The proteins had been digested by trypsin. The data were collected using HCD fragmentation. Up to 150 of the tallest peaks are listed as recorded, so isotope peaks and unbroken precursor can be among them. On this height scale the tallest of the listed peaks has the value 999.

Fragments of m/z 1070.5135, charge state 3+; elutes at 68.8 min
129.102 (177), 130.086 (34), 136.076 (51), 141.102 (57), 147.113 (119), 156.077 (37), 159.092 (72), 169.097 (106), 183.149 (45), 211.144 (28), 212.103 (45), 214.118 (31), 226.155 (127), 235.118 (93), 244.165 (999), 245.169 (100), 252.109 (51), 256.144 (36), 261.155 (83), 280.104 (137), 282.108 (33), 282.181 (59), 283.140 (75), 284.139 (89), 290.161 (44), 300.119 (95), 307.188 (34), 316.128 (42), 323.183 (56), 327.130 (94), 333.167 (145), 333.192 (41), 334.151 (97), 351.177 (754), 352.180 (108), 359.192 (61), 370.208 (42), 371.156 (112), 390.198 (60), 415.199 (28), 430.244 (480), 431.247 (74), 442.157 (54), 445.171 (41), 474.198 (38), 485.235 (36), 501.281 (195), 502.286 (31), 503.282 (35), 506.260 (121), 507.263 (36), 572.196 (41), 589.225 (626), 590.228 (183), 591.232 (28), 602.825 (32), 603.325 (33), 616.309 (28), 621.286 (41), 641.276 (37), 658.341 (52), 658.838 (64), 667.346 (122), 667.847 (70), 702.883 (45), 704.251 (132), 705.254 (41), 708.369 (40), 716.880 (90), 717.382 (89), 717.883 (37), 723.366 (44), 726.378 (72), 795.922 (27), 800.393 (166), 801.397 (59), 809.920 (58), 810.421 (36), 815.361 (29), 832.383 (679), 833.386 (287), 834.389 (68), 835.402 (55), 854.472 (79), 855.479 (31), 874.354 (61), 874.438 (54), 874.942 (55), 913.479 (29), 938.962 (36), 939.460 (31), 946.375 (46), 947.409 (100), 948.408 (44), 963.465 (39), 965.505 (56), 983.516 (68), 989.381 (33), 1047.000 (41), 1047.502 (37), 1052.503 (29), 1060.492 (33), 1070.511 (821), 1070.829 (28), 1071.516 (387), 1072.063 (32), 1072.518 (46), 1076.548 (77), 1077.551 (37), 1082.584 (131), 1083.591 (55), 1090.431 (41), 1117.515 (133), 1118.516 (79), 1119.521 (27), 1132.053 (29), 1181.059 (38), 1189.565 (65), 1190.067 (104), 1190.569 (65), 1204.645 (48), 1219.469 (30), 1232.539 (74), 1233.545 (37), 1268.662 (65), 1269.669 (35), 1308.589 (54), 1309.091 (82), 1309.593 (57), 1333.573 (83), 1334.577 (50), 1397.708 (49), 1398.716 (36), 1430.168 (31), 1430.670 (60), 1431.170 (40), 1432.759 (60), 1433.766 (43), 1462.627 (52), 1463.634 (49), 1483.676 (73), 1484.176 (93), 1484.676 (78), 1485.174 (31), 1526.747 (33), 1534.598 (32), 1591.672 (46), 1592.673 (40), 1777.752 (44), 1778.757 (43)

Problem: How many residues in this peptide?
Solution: A total of 28 residues.

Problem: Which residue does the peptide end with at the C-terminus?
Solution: Lysine, written K.

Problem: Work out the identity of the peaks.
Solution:
| m/z | ion |
|---|---|
| 147.113 | y1 |
| 244.165 | y2 |
| 359.192 | y3 |
| 506.260 | y4 |
| 621.286 | y5 |
| 832.383 | y7 |
| 947.409 | y8 |
| 1060.492 | y9 |
| 1117.515 | y10 |
| 1232.539 | y11 |
| 1462.627 | y13 |
| 1591.672 | y14 |
| 1777.752 | y15 |
| 1430.168 | y25^2 |
| 214.118 | b2 |
| 351.177 | b3 |
| 963.465 | b9 |
| 1076.548 | b10 |
| 1204.645 | b11 |
| 602.825 | b11^2 |
| 667.346 | b12^2 |
| 1432.759 | b13 |
| 716.880 | b13^2 |
| 809.920 | b14^2 |
| 874.438 | b15^2 |
| 938.962 | b16^2 |
| 1047.000 | b18^2 |
| 1132.053 | b20^2 |
| 1189.565 | b21^2 |
| 1483.676 | b26^2 |
| 129.102 | y1-H2O |
| 130.086 | y1-NH3 |
| 226.155 | y2-H2O |
| 815.361 | y7-NH3 |
| 333.167 | b3-H2O |
| 334.151 | b3-NH3 |
| 658.341 | b12-H2O^2 |
| 658.838 | b12-NH3^2 |
| 708.369 | b13-NH3^2 |
| 1181.059 | b21-NH3^2 |
| 323.183 | a3 |
| 1070.511 | p^3 |
| 212.103 | int. PN |
| 235.118 | int. HP |
| 252.109 | int. NH |
| 316.128 | int. WE |
| 327.130 | int. DPN |
| 370.208 | int. PGSK |
| 415.199 | int. EVW |
| 442.157 | int. DPND |
| 445.171 | int. WEE |
| 474.198 | int. PNDF |
| 485.235 | int. PGSKD |
| 589.225 | int. PNDFD |
| 159.092 | imm W |
| 245.169 | y2 iso1 |
| 352.180 | b3 iso1 |
| 507.263 | y4 iso1 |
| 590.228 | int. PNDFD iso1 |
| 591.232 | int. PNDFD iso2 |
| 603.325 | b11^2 iso1 |
| 667.847 | b12^2 iso1 |
| 717.382 | b13^2 iso1 |
| 717.883 | b13^2 iso2 |
| 810.421 | b14^2 iso1 |
| 833.386 | y7 iso1 |
| 834.389 | y7 iso2 |
| 874.942 | b15^2 iso1 |
| 939.460 | b16^2 iso1 |
| 948.408 | y8 iso1 |
| 1047.502 | b18^2 iso1 |
| 1077.551 | b10 iso1 |
| 1118.516 | y10 iso1 |
| 1119.521 | y10 iso2 |
| 1190.067 | b21^2 iso1 |
| 1190.569 | b21^2 iso2 |
| 1233.545 | y11 iso1 |
| 1430.670 | y25^2 iso1 |
| 1431.170 | y25^2 iso2 |
| 1433.766 | b13 iso1 |
| 1463.634 | y13 iso1 |
| 1484.176 | b26^2 iso1 |
| 1484.676 | b26^2 iso2 |
| 1485.174 | b26^2 iso3 |
| 1592.673 | y14 iso1 |
| 1778.757 | y15 iso1 |

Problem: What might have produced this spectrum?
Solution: VNHPGSKDQLKEVWEETDGLDPNDFDPK
Probability correct: 99%